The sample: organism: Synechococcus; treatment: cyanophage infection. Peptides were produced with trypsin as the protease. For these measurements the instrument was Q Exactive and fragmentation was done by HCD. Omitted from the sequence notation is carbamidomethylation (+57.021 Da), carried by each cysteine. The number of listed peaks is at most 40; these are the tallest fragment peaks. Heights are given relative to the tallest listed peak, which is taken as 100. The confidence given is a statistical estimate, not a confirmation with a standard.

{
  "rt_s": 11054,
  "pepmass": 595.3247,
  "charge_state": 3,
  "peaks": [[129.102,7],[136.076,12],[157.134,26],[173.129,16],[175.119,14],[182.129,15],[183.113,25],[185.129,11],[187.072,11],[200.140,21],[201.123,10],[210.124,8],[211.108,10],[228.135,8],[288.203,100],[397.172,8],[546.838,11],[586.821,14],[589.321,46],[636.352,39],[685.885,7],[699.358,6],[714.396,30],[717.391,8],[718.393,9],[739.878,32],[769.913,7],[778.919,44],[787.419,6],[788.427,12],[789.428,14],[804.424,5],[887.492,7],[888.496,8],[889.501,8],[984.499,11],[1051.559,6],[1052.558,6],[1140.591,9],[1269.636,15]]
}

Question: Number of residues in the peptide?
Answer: Length: 15 residues.

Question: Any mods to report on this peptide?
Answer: No modification to report.

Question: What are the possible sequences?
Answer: QVEGVVERLEELDIR [near certain]

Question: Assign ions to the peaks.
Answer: 175.119 is y1, 288.203 is y2, 887.492 is y7, 586.821 is y9(2+), 636.352 is y10(2+), 685.885 is y11(2+), 714.396 is y12(2+), 778.919 is y13(2+), 228.135 is b2, 769.913 is y13-H2O(2+), 210.124 is b2-H2O, 211.108 is b2-NH3, 397.172 is b4-NH3, 739.878 is b13-H2O(2+), 200.140 is a2, 589.321 is precursor-H2O(3+), 187.072 is internal EG, 888.496 is y7 M+1, 889.501 is y7 M+2

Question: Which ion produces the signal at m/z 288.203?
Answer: m/z 288.203 corresponds to y2, i.e. the last 2 residues (IR), charge 1+.

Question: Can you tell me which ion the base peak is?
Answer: Assignment for m/z 288.203: y2, i.e. the last 2 residues (IR), charge 1+.